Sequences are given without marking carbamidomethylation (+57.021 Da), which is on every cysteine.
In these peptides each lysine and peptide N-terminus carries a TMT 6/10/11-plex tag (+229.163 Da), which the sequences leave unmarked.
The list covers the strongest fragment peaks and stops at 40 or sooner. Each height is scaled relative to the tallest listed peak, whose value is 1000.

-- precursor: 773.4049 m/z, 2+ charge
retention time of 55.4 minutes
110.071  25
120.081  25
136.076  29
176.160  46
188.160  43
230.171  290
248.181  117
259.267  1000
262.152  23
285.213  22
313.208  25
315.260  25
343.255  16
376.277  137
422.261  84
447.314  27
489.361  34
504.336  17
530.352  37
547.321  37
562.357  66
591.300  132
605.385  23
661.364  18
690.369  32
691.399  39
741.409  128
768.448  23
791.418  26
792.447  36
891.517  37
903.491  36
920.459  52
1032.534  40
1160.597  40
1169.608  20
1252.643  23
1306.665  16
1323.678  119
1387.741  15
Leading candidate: M(ox)YDVTEWK
Conf.: 90%
Modified residues: oxidation on M1
Formula: C65[13C]8H110N12[15N]2O20S
Monoisotopic mass: 1544.7951 Da
Explained intensity: 34%
Cleavages seen: 6 of 7
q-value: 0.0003
Protein match: Heptaprenylglyceryl phosphate synthase (pcrB, O34790)
Residues: 1-8
Protein's organism: Bacillus subtilis
Neutral mass: 1544.795 Da
Order not shown by the fragments: Y2-D3
Marked peaks:
110.071  25 ?
120.081  25 ?
136.076  29 Imm-Y
176.160  46 ?
188.160  43 ?
230.171  290 tag ion
248.181  117 ?
259.267  1000 ?
262.152  23 ?
285.213  22 ?
313.208  25 ?
315.260  25 ?
343.255  16 ?
376.277  137 y1
422.261  84 ?
447.314  27 ?
489.361  34 ?
504.336  17 ?
530.352  37 ?
547.321  37 ?
562.357  66 y2
591.300  132 b3-CH4SO
605.385  23 ?
661.364  18 ?
690.369  32 b4-CH4SO
691.399  39 y3
741.409  128 precursor-CH4SO 2+
768.448  23 ?
791.418  26 b5-CH4SO
792.447  36 y4
891.517  37 y5
903.491  36 ?
920.459  52 b6-CH4SO
1032.534  40 ?
1160.597  40 ?
1169.608  20 y7
1252.643  23 ?
1306.665  16 ?
1323.678  119 ?
1387.741  15 ?

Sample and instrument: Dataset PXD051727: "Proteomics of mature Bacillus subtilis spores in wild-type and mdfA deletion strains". The analysed material came from Bacillus subtilis PY79. Sample conditions: strain: PY79; material: mature spores; extract: high pH reversed-phase peptide fraction; fraction: 4. Cleavage enzyme: trypsin. Instrument = Orbitrap Fusion.